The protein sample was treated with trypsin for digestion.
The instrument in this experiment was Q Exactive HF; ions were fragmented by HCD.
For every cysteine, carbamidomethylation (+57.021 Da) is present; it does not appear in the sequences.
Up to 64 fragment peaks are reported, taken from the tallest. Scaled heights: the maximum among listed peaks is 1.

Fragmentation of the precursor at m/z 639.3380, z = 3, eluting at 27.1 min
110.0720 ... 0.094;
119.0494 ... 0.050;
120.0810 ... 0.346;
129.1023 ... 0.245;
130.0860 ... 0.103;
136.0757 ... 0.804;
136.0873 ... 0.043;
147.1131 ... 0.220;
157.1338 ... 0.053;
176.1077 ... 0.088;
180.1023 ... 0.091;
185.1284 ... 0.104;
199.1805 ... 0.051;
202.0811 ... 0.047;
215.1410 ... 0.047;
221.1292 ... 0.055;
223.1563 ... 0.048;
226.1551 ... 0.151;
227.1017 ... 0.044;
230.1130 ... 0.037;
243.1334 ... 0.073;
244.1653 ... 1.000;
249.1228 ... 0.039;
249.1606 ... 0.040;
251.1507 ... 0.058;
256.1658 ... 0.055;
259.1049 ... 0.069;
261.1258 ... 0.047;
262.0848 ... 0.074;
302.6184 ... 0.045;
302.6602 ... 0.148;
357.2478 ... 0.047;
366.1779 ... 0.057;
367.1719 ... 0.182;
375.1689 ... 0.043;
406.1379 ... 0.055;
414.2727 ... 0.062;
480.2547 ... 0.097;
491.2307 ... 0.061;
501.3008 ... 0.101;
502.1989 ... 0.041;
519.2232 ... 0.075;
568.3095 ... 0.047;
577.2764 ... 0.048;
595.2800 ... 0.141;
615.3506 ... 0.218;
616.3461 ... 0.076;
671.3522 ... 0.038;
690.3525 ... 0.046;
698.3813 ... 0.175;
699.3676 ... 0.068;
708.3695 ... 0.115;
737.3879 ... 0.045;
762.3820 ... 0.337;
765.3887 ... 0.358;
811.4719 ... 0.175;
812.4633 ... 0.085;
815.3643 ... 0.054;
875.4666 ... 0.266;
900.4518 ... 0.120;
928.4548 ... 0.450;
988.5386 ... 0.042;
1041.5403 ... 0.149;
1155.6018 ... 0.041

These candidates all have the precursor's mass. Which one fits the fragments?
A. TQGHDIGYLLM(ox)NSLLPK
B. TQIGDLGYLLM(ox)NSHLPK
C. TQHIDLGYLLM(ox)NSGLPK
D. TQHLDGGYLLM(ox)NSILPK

Option C, TQHIDLGYLLM(ox)NSGLPK.

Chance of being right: 0.99
Fragment ions: 110.0720 immonium H, 129.1023 y1-H2O, 130.0860 y1-NH3, 136.0757 immonium Y, 147.1131 y1, 202.0811 internal NS, 226.1551 y2-H2O, 230.1130 b2, 244.1653 y2, 251.1507 y5 2+, 259.1049 internal NSG, 261.1258 internal LM(ox), 262.0848 internal M(ox)N, 357.2478 y3, 366.1779 internal HID, 367.1719 b3, 375.1689 internal LM(ox)N, 406.1379 internal M(ox)NSG, 414.2727 y4, 480.2547 b4, 501.3008 y5, 577.2764 b5-H2O, 595.2800 b5, 615.3506 y6, 690.3525 b6-H2O, 698.3813 y7-CH4SO, 708.3695 b6, 762.3820 y7, 765.3887 b7, 811.4719 y8-CH4SO, 875.4666 y8, 900.4518 a8, 928.4548 b8, 988.5386 y9, 1041.5403 b9